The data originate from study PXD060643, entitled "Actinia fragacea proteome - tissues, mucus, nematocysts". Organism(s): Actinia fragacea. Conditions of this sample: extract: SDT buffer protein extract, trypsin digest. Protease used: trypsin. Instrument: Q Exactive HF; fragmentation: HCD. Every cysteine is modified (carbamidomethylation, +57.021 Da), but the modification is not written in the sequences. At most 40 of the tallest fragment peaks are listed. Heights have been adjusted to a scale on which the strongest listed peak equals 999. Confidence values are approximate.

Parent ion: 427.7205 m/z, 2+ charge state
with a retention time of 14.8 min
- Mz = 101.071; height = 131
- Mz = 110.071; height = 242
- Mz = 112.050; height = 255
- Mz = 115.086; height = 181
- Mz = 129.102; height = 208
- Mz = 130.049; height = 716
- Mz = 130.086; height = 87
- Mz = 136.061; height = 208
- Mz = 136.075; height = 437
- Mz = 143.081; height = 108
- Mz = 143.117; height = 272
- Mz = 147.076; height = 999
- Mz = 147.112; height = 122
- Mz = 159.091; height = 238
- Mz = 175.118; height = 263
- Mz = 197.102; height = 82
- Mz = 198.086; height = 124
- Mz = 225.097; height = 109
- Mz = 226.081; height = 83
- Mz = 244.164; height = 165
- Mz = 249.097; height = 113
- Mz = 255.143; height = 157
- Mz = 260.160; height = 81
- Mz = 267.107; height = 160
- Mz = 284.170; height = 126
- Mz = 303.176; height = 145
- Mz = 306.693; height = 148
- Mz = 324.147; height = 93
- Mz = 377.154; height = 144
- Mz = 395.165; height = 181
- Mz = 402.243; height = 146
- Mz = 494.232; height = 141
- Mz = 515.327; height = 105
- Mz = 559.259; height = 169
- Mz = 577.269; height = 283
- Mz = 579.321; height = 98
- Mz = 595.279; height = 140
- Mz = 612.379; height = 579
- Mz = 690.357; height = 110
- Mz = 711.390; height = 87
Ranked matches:
* EHGAVTLQ [very high, 98%]
Modifications: none | Molecular formula: C36H59N11O13 | Calculated monoisotopic mass: 853.4294 Da | Mass error: -3.4 ppm | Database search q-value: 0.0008 | Protein: Profilin (LOC116295971, A0A6P8HWP0) | Order not fixed by the main ion series: E1-H2, G3-A4
Interpreted peaks: 101.071 (immonium Q), 110.071 (immonium H), 130.049 (y1-NH3), 147.076 (y1), 198.086 (b4²⁺), 249.097 (b2-H2O), 260.160 (y2), 267.107 (b2), 377.154 (b4-H2O), 395.165 (b4), 494.232 (b5), 577.269 (b6-H2O), 595.279 (b6), 690.357 (b7-H2O)